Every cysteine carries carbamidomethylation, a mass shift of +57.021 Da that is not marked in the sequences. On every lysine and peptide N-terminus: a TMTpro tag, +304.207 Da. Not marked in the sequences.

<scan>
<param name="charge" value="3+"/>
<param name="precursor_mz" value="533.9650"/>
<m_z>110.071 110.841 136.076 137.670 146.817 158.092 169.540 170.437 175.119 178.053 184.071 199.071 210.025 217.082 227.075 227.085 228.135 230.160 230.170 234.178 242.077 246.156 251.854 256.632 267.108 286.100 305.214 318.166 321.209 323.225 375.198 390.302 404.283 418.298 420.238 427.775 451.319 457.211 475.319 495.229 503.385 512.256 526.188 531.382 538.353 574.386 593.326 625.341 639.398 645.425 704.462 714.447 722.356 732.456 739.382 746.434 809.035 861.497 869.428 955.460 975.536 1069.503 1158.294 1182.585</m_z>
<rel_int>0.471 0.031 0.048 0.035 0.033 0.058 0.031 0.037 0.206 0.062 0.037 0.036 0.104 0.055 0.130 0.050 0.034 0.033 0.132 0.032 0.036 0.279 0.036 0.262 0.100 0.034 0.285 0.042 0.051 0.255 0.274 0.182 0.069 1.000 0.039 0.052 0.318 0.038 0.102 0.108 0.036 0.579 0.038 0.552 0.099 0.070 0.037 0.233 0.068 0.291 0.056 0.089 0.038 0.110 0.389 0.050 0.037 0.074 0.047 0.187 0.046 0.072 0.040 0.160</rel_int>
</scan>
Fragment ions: 175.119 -> y1 +R | 246.156 -> y2 +A | 375.198 -> y3 +E | 512.256 -> y4 +H | 256.632 -> y4++ | 625.341 -> y5 +L | 739.382 -> y6 +N | 955.460 -> y8 +SE | 1069.503 -> y9 +N | 1182.585 -> y10 +L | 418.298 -> b1 +L | 531.382 -> b2 +L | 645.425 -> b3 +N | 732.456 -> b4 +S | 861.497 -> b5 +E | 975.536 -> b6 +N | 158.092 -> y1-NH3 | 495.229 -> y4-NH3 | 722.356 -> y6-NH3 | 714.447 -> b4-H2O | 390.302 -> a1 | 503.385 -> a2 | 704.462 -> a4 | 199.071 -> internal-SE-H2O | 217.082 -> internal-SE | 228.135 -> internal-LN | 267.108 -> internal-HE | 110.071 -> imm. H | 305.214 -> cleaved tag
Peptide call: LLNSENLHEAR - 0.99
Elemental formula: C62[13C]7H115N19[15N]2O22
Monoisotopic mass: 1598.8701 Da
Error: +1.9 ppm
Explained intensity: 73%
Bonds covered: 10 of 10
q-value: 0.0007
Observed mass: 1598.873 Da
Order not fixed by the main ion series: none

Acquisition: The digest was prepared with trypsin. MS instrument: Orbitrap Exploris 480. Note that fragments of known charge are reported as if singly charged.